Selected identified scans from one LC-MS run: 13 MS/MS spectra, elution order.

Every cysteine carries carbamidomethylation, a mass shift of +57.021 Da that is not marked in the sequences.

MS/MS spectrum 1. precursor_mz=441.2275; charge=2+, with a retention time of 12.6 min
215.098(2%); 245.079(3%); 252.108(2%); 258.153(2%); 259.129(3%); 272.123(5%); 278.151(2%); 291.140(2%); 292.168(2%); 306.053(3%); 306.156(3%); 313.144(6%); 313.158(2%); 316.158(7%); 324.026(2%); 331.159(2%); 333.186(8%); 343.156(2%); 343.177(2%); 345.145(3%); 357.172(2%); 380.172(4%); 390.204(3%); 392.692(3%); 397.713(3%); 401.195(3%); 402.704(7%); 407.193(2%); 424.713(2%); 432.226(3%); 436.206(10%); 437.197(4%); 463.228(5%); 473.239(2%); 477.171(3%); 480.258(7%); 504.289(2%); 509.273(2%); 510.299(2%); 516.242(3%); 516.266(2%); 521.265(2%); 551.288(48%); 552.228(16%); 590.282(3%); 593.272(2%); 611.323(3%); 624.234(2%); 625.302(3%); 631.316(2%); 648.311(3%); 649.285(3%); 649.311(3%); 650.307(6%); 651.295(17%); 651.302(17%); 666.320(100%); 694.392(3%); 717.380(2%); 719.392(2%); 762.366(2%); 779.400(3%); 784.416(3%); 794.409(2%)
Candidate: SKDAFGTR
Estimated probability: 0.99
Not ruled out: n/a
Modifications: none | Backbone bonds with an ion: 5 of 7
Peak assignments: 258.153 is y2-H2O, 313.144 is b3-H2O, 316.158 is y3-NH3, 331.159 is b3, 333.186 is y3, 397.713 is y7++, 432.226 is p-H2O++, 463.228 is y4-NH3, 480.258 is y4, 551.288 is y5, 648.311 is y6-H2O, 649.285 is y6-NH3, 666.320 is y6, 794.409 is y7

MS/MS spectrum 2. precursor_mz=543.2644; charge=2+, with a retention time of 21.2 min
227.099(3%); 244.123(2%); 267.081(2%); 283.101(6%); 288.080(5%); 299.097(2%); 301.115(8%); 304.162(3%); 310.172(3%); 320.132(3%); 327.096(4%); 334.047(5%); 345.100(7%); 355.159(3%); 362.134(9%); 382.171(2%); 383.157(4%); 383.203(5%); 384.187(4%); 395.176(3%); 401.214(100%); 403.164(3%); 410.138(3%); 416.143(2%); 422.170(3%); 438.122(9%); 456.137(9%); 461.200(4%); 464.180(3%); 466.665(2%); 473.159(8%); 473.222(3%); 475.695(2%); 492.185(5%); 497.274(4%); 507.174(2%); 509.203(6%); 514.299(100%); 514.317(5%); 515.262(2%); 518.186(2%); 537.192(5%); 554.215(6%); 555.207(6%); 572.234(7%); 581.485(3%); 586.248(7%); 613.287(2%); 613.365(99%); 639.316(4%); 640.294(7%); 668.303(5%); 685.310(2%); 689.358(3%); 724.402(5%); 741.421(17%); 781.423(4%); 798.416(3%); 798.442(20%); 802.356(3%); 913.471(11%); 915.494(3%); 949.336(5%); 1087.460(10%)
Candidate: GDDGQVLPER
Estimated probability: 0.99
Not ruled out: n/a
Modifications: none | Backbone bonds with an ion: 7 of 9
Peak assignments: 288.080 is b3, 301.115 is int(DGQ), 304.162 is y2, 327.096 is b4-H2O, 345.100 is b4, 383.203 is y3-H2O, 384.187 is y3-NH3, 401.214 is y3, 456.137 is b5-NH3, 473.159 is b5, 497.274 is y4-NH3, 514.299 is y4, 554.215 is b6-H2O, 555.207 is b6-NH3, 572.234 is b6, 613.365 is y5, 685.310 is b7, 724.402 is y6-NH3, 741.421 is y6, 781.423 is y7-NH3, 798.442 is y7, 913.471 is y8

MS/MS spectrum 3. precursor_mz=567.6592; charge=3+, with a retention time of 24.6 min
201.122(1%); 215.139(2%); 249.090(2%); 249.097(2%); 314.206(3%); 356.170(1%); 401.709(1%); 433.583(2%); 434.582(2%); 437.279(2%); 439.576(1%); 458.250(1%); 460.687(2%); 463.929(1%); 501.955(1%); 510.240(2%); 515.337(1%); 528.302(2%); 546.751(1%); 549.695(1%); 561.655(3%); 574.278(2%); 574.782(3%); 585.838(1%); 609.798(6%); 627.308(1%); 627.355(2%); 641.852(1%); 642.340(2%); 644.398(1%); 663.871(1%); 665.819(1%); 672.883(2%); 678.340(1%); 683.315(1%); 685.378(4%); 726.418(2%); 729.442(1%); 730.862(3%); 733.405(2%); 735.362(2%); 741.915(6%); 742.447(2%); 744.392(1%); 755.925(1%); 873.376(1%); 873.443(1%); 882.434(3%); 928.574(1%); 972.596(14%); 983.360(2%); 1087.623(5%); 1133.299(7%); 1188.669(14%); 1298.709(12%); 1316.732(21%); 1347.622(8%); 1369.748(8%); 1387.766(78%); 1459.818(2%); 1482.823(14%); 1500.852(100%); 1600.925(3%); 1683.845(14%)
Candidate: TVIAQTDTKVEALRR
Estimated probability: 0.99
Not ruled out: n/a
Modifications: none | Backbone bonds with an ion: 7 of 14
Peak assignments: 201.122 is b2, 314.206 is b3, 515.337 is y4, 561.655 is p-H2O+++, 585.838 is y10-H2O++, 627.355 is y5-NH3, 685.378 is y12-H2O++, 726.418 is y6-NH3, 741.915 is y13-H2O++, 972.596 is y8, 1087.623 is y9, 1188.669 is y10, 1298.709 is y11-H2O, 1316.732 is y11, 1369.748 is y12-H2O, 1387.766 is y12, 1482.823 is y13-H2O, 1500.852 is y13
Probable co-eluting peptide: QLLEAGAHFGHQTHR, 3+, precursor 567.95. Ions: 678.340 is y5, 735.362 is y6, 882.434 is y7, 1347.622 is y12

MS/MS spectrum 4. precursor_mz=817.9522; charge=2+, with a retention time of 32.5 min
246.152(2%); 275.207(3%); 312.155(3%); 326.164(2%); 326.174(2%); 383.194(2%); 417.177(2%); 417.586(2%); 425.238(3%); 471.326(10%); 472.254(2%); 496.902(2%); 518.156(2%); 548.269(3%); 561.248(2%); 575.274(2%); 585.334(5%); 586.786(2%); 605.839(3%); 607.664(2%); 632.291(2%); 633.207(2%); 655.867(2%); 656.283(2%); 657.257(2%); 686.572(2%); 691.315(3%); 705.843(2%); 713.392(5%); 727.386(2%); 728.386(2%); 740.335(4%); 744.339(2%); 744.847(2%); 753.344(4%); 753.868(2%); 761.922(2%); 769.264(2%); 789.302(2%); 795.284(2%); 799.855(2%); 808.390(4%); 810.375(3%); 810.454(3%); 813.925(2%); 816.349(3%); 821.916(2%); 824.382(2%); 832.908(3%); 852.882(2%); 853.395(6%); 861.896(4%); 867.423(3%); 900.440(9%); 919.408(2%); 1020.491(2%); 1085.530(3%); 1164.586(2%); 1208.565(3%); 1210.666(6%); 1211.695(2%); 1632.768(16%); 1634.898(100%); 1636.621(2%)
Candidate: IPDVPDDTPTIPVKK
Estimated probability: 0.90
Not ruled out: n/a
Modifications: none | Backbone bonds with an ion: 5 of 14
Peak assignments: 275.207 is y2, 326.174 is b3, 425.238 is b4, 471.326 is y4, 605.839 is y11++, 853.395 is b8, 1164.586 is b11, 1210.666 is y11, 1634.898 is p

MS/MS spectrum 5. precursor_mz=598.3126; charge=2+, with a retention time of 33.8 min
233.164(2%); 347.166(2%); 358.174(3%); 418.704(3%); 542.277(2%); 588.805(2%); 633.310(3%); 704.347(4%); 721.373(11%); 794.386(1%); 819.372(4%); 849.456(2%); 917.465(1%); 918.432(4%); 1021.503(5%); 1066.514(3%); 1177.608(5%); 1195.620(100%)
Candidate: LFVDAFRGDR
Estimated probability: 0.90
Not ruled out: n/a
Modifications: none | Backbone bonds with an ion: 4 of 9
Peak assignments: 233.164 is a2, 347.166 is y3, 418.704 is y7++, 633.310 is y5-NH3, 704.347 is y6-NH3, 721.373 is y6, 819.372 is y7-NH3, 849.456 is b7, 917.465 is y8-H2O, 918.432 is y8-NH3, 1021.503 is b9, 1195.620 is p

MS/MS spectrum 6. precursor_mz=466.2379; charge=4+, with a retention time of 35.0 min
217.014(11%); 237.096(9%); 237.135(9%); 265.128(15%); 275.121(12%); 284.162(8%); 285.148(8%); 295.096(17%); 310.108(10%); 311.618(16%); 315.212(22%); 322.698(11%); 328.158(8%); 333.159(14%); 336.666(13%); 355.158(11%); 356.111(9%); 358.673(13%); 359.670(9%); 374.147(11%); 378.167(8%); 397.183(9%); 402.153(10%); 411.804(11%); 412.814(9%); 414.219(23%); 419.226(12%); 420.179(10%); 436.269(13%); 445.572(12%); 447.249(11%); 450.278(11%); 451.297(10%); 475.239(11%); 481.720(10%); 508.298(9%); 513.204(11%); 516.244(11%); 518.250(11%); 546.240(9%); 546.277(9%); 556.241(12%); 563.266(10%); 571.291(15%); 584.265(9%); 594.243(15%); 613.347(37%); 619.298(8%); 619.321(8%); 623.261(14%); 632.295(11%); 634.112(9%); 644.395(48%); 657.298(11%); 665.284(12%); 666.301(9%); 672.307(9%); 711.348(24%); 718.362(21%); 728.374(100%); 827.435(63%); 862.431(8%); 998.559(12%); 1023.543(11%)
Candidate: AFGDHHVTAVVDYFKR
Estimated probability: 0.90
Not ruled out: n/a
Modifications: none | Backbone bonds with an ion: 7 of 15
Peak assignments: 414.219 is y6++, 445.572 is y11+++, 450.278 is y3, 475.239 is int(HHVT), 518.250 is b10++, 563.266 is b15+++, 613.347 is y4, 665.284 is b6, 711.348 is y5-NH3, 728.374 is y5, 827.435 is y6

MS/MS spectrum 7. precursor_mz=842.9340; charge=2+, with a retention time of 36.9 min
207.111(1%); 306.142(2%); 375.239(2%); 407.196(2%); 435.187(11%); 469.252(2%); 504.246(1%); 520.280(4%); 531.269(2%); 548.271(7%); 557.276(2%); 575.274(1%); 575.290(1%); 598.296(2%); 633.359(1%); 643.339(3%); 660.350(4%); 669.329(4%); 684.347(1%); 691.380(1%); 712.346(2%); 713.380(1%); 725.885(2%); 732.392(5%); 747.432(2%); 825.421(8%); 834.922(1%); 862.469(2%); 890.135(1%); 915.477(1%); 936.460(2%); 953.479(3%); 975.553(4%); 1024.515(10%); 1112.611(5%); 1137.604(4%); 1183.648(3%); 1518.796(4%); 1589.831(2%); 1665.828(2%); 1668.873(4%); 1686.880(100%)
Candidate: SFAEIIAQGVAEHNAK
Estimated probability: 0.99
Not ruled out: n/a
Modifications: none | Backbone bonds with an ion: 10 of 15
Peak assignments: 207.111 is a2, 306.142 is b3, 435.187 is b4, 469.252 is y4, 504.246 is y10-NH3++, 548.271 is b5, 598.296 is y5, 643.339 is b6-H2O, 669.329 is y6, 725.885 is y14++, 732.392 is b7, 825.421 is y8, 936.460 is y9-NH3, 953.479 is y9, 1024.515 is y10, 1137.604 is y11

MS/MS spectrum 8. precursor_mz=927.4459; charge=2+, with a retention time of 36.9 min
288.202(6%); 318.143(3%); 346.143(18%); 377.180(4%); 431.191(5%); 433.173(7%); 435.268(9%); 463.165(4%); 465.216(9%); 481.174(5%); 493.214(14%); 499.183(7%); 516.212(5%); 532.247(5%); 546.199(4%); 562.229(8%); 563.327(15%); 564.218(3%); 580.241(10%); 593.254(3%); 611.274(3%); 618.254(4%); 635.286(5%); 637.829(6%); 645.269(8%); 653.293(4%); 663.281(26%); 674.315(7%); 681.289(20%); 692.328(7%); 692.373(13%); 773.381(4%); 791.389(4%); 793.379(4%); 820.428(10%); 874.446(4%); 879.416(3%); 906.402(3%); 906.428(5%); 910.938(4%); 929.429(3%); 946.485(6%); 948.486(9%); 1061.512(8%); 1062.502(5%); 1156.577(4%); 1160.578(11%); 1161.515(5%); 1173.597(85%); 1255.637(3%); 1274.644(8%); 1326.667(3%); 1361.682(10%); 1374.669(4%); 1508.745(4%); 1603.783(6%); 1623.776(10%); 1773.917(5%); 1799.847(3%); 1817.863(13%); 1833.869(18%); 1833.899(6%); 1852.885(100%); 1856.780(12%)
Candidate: VMDFSTPQQQEQFLR
Estimated probability: 0.99
Not ruled out: n/a
Modifications: none | Backbone bonds with an ion: 11 of 14
Peak assignments: 288.202 is y2, 318.143 is a3, 346.143 is b3, 435.268 is y3, 465.216 is a4, 481.174 is int(MDFS), 493.214 is b4, 562.229 is b5-H2O, 563.327 is y4, 580.241 is b5, 611.274 is int(PQQQE), 637.829 is y10++, 653.293 is a6, 663.281 is b6-H2O, 681.289 is b6, 692.373 is y5, 820.428 is y6, 906.402 is b8, 948.486 is y7, 1156.577 is y9-NH3, 1173.597 is y9, 1274.644 is y10, 1361.682 is y11, 1508.745 is y12, 1623.776 is y13
Probable co-eluting peptide: TFGATDVVDASQVDDIAK, 2+, precursor 926.45. Ions: 377.180 is b4, 593.254 is b6, 791.389 is b8, 946.485 is y9, 1061.512 is y10, 1160.578 is y11, 1374.669 is y13, 1603.783 is y16

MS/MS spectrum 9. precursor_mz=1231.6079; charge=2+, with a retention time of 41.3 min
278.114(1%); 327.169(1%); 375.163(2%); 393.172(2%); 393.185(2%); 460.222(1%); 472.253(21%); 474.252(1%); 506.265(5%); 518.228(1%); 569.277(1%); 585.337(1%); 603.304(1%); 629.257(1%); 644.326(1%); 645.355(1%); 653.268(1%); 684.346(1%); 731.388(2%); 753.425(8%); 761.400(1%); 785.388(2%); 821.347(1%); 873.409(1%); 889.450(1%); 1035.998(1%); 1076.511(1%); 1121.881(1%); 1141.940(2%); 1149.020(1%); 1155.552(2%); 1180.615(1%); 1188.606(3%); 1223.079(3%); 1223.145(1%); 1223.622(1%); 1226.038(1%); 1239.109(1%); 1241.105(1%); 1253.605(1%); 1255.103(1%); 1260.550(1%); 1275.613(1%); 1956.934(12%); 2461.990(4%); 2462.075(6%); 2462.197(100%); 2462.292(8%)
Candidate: YTQLPAGASWIGEYGDPAIPAER
Estimated probability: 0.90
Not ruled out: n/a
Modifications: none | Backbone bonds with an ion: 8 of 22
Peak assignments: 375.163 is b3-H2O, 393.172 is b3, 472.253 is y4, 506.265 is b4, 585.337 is y5, 603.304 is b5, 753.425 is y7, 785.388 is b8-NH3, 889.450 is b9, 1188.606 is b11, 1223.079 is p-NH3++, 1956.934 is y19, 2462.197 is p

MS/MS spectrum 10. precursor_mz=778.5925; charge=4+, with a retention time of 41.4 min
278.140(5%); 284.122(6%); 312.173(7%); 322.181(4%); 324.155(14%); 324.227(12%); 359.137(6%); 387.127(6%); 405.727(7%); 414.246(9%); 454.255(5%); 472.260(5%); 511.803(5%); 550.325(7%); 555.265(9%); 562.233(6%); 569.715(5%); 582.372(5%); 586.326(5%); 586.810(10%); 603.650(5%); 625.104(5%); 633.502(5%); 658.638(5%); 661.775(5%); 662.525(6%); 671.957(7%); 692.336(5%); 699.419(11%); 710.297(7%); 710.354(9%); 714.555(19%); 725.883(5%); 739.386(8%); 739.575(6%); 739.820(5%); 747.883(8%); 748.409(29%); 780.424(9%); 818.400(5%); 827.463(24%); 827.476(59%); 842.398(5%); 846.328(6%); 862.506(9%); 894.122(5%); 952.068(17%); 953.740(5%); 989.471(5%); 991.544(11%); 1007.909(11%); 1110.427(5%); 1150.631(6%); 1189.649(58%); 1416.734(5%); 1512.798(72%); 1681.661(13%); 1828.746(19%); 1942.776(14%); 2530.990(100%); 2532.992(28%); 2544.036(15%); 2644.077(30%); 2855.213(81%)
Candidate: TGVPILPECMANFECETHHAFDAGDHR
Estimated probability: 0.90
Not ruled out: n/a
Modifications: only the fixed ones | Backbone bonds with an ion: 9 of 26
Peak assignments: 278.140 is y5++, 312.173 is y2, 324.227 is int(PIL), 550.325 is int(PILPE), 555.265 is y5, 671.957 is y17+++, 710.354 is int(PILPEC), 952.068 is y24+++, 1681.661 is y14, 1828.746 is y15, 1942.776 is y16, 2530.990 is y21, 2644.077 is y22

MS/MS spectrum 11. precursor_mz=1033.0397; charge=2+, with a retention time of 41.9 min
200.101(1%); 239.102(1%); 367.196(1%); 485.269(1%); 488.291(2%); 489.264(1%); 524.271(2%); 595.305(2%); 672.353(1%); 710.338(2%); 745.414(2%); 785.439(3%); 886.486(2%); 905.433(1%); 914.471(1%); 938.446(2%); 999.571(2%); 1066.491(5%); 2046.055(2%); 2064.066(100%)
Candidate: VKDLSEITIQDIDDLYGK
Estimated probability: 0.90
Not ruled out: n/a
Modifications: none | Backbone bonds with an ion: 8 of 17
Peak assignments: 367.196 is y3, 595.305 is y5, 672.353 is b6, 710.338 is y6, 785.439 is b7, 886.486 is b8, 938.446 is y8, 999.571 is b9, 1066.491 is y9

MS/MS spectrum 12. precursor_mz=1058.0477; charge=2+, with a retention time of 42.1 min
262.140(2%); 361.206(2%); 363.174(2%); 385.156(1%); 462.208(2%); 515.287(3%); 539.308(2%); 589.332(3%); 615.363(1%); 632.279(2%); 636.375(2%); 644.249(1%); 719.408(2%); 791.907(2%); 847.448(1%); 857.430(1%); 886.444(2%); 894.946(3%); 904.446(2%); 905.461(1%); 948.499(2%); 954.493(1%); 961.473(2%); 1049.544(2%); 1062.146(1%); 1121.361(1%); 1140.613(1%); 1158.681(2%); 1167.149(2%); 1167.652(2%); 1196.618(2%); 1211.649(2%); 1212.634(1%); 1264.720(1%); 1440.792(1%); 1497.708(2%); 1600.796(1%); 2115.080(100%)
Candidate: GAWESFIIASVDRPAPGVDK
Estimated probability: 0.90
Not ruled out: n/a
Modifications: none | Backbone bonds with an ion: 7 of 19
Peak assignments: 262.140 is y2, 361.206 is y3, 515.287 is y5, 719.408 is y14++, 791.907 is b15-H2O++, 886.444 is b8-H2O, 904.446 is b8, 954.493 is y9, 1049.544 is p-NH3++, 1140.613 is y11, 1211.649 is y12, 1600.796 is b15, 2115.080 is p

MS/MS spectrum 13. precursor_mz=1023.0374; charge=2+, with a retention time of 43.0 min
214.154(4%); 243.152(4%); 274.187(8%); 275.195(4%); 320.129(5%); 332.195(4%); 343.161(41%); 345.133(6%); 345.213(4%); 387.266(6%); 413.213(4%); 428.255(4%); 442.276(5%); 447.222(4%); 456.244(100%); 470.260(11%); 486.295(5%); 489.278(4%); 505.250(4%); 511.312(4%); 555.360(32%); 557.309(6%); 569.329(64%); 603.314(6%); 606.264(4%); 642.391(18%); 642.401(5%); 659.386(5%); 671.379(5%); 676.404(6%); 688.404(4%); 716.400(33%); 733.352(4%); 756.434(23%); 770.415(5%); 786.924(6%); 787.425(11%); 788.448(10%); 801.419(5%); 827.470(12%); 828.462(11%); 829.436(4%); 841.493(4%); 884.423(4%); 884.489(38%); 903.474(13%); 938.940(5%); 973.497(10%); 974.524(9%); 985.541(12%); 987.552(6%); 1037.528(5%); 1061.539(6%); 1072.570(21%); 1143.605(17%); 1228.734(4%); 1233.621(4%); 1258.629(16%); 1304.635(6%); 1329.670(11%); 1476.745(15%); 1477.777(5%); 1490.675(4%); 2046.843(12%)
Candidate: DVQLLFADASTGANSPALVR
Estimated probability: 0.99
Not ruled out: n/a
Modifications: none | Backbone bonds with an ion: 15 of 19
Peak assignments: 274.187 is y2, 332.195 is int(LFA), 343.161 is b3, 387.266 is y3, 447.222 is int(LFAD), 456.244 is b4, 555.360 is y5, 569.329 is b5, 642.391 is y6, 688.404 is a6, 716.400 is b6, 756.434 is y7, 770.415 is b7-NH3, 787.425 is b7, 827.470 is y8, 884.489 is y9, 973.497 is b9, 985.541 is y10, 1072.570 is y11, 1143.605 is y12, 1258.629 is y13, 1329.670 is y14, 1476.745 is y15

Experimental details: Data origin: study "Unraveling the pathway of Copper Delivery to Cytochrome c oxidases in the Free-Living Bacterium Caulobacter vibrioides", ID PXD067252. This one is from Caulobacter vibrioides NA1000. Experimental condition: strain: NA1000; material: whole cells. Protease used: trypsin. The measurements were made on timsTOF Pro.